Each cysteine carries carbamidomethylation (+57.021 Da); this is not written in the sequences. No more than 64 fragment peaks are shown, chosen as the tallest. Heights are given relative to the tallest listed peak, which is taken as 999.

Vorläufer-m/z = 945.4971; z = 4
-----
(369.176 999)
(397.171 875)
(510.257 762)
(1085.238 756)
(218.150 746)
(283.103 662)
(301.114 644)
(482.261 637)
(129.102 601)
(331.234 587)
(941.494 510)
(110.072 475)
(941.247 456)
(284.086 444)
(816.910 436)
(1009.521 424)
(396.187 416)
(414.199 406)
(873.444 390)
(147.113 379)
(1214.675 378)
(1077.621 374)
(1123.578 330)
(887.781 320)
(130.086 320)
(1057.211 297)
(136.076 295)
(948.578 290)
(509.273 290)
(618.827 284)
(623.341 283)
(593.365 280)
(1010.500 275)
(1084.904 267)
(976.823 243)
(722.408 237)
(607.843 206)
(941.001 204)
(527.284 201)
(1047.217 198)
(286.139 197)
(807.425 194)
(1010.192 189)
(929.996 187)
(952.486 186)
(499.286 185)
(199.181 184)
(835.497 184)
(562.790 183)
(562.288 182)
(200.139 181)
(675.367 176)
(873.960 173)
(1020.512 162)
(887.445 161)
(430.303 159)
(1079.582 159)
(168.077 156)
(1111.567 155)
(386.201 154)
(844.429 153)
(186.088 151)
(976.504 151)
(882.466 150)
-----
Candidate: QGDLIIINSSRWEHLIYQFGGHHELIEYVIAK (0.99)
Calculated mass: 3777.9631 Da
Stretches of unproven order: Q1-G2, N8-I16, Y17-H22
Fragment assignments:
immonium H 110.072
y1-H2O 129.102
y1-NH3 130.086
immonium Y 136.076
y1 147.113
b2-H2O 168.077
b2 186.088
y2-H2O 200.139
y2 218.150
b3-H2O 283.103
b3-NH3 284.086
GDL internal 286.139
b3 301.114
y3 331.234
a4 386.201
b4-H2O 396.187
b4-NH3 397.171
b4 414.199
y4 430.303
a5 499.286
b5-H2O 509.273
b5-NH3 510.257
b5 527.284
y5 593.365
y10 2+ 607.843
b6-NH3 623.341
y6 722.408
b14-NH3 2+ 816.910
y7 835.497
b15-NH3 2+ 873.444
b16-NH3 2+ 929.996
precursor-H2O 4+ 941.001
precursor-NH3 4+ 941.247
precursor-NH3 4+ isotope 941.494
y8 948.578
y16 2+ 952.486
y25 3+ 1009.521
y26 3+ 1047.217
y9 1077.621
y27 3+ 1084.904
y27 3+ isotope 1085.238
y10 1214.675

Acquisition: In terms of species, the sample is from Homo sapiens. The enzyme used for digestion was trypsin. MS2 fragmentation method: HCD.